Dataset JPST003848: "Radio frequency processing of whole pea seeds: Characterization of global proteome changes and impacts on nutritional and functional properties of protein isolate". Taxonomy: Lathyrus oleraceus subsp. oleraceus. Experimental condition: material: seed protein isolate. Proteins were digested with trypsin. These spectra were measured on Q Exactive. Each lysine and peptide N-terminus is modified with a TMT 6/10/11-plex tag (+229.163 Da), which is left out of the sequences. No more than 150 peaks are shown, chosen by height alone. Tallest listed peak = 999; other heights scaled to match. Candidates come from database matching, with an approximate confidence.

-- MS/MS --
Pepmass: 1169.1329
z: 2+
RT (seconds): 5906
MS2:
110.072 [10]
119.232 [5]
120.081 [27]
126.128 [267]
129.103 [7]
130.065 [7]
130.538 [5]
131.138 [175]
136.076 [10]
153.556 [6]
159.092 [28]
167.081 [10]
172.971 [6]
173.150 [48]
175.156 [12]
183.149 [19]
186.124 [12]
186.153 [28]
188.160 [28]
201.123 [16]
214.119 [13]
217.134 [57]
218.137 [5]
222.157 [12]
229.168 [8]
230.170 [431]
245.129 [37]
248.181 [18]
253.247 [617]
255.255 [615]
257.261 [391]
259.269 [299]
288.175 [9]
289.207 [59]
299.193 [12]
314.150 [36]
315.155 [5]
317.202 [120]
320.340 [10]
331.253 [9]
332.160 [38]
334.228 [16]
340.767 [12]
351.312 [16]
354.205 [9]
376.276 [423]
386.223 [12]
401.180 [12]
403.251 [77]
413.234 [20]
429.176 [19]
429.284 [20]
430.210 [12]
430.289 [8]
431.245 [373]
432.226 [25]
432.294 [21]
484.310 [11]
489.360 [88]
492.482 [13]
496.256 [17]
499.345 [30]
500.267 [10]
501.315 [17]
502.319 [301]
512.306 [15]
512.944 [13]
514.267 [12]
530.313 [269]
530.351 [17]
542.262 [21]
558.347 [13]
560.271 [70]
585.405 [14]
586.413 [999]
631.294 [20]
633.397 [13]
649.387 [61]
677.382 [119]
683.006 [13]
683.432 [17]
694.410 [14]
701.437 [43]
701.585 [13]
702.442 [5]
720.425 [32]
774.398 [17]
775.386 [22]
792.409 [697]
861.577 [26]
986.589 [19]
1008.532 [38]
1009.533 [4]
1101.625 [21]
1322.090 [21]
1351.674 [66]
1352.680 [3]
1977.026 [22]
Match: SNVFDPFSLDVWDPLK
Reliability: 99%
Chemical formula: C105[13C]8H167N21[15N]2O30; Theoretical neutral mass: 2336.2458 Da; Mass error: +2.3 ppm; Explained intensity: 64%; Bond coverage: 10 of 15; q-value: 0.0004; Observed mass: 2336.251 Da; Residues the ladder does not order: P6-D10, V11-W12
Interpreted peaks: 120.081 (imm(F)), 126.128 (tag reporter), 131.138 (tag reporter), 159.092 (imm(W)), 186.124 (internal NV-CO), 201.123 (internal SL), 214.119 (internal NV), 217.134 (internal PF-CO), 218.137 (internal PF-CO isotope), 230.170 (intact tag), 245.129 (internal PF), 289.207 (a(1)), 314.150 (internal PFS-H2O), 315.155 (internal PFS-H2O isotope), 317.202 (b(1)), 332.160 (internal PFS), 376.276 (y(1)), 401.180 (internal DVW), 403.251 (a(2)), 413.234 (b(2)-H2O), 431.245 (b(2)), 489.360 (y(2)), 502.319 (a(3)), 512.306 (b(3)-H2O), 514.267 (internal LDVW), 530.313 (b(3)), 560.271 (internal PFSLD), 586.413 (y(3)), 649.387 (a(4)), 677.382 (b(4)), 683.432 (y(4)-H2O), 701.437 (y(4)), 702.442 (y(4) isotope), 774.398 (b(5)-H2O), 775.386 (b(5)-NH3), 792.409 (b(5)), 986.589 (y(6)), 1351.674 (b(10)), 1352.680 (b(10) isotope)